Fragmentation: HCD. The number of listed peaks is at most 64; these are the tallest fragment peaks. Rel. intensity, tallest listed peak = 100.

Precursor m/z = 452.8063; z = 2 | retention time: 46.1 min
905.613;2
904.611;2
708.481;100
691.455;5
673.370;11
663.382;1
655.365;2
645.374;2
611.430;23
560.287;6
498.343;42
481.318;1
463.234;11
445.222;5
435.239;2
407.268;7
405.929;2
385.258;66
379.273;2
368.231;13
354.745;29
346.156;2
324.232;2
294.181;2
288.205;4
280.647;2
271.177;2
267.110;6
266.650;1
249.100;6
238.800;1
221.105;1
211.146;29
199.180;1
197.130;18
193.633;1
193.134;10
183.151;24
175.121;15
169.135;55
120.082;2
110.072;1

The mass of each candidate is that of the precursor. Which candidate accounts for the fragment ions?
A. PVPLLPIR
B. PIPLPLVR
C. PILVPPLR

Candidate A: PVPLLPIR.

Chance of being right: 99%
Explained peaks:
a2 169.14
y1 175.12
int. PL-CO 183.15
b2 197.13
int. PL 211.15
y2-NH3 271.18
y2 288.21
b3 294.18
int. PLL 324.23
y6 2+ 354.75
y3-NH3 368.23
a4 379.27
y3 385.26
b4 407.27
y4-NH3 481.32
y4 498.34
y5 611.43
y6-NH3 691.46
y6 708.48